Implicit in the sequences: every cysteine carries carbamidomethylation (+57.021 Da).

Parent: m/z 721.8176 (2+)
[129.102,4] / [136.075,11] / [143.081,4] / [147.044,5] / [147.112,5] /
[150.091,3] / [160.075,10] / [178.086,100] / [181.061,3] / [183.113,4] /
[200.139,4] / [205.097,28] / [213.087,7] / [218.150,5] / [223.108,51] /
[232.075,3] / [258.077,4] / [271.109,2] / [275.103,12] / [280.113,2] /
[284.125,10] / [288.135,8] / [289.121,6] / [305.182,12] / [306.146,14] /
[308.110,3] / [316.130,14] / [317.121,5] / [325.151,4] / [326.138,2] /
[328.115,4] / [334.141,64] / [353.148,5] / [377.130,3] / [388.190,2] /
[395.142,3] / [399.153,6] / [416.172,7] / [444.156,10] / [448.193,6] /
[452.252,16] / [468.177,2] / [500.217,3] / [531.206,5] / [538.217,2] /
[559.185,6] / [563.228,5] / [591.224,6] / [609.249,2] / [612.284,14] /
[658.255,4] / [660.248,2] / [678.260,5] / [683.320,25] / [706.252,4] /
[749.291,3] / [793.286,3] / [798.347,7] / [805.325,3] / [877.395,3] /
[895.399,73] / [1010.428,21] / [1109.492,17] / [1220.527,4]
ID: (+42.01)-YQVDPDACFSAK (confidence 85%); other (confidence 15%)
Mods: acetylation on the N-terminus
Formula: C63H91N15O22S
Error: +1.6 ppm
Share of listed intensity explained: 70%
Bond coverage: 10 of 11
Neutral mass: 1441.621 Da
Ion assignments: {"y1-H2O": 129.102, "imm Y": 136.075, "y1": 147.112, "a1": 178.086, "y2-H2O": 200.139, "internal DP": 213.087, "y2": 218.150, "internal AC": 232.075, "internal CF-CO": 280.113, "internal PDA": 284.125, "y3": 305.182, "a2": 306.146, "internal CF": 308.110, "b2-H2O": 316.130, "internal DPD": 328.115, "b2": 334.141, "internal CFS-H2O": 377.130, "internal CFS": 395.142, "internal DPDA": 399.153, "internal PDAC": 444.156, "y4": 452.252, "b4-NH3": 531.206, "internal PDACF": 591.224, "y5": 612.284, "internal PDACFS": 678.260, "y6": 683.320, "y7": 798.347, "y8-H2O": 877.395, "y8": 895.399, "y9": 1010.428, "y10": 1109.492, "y11-NH3": 1220.527}

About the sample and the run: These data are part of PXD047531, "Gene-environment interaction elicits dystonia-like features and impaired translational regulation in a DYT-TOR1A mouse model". The biological source of the sample is Mus musculus. The study tests whether a peripheral nerve crush injury triggers dystonia-like movement in mice carrying the DYT-TOR1A knock-in mutation, compared with wild-type mice. Cortex, striatum and cerebellum from injured and naive animals were profiled by proteomics as part of a multi-omic analysis. Recorded for this sample: material: cerebral cortex; treatment: naive (no nerve injury); fraction: 5. Digestion protease: trypsin. Instrument used: Orbitrap Fusion. Fragmentation used: HCD.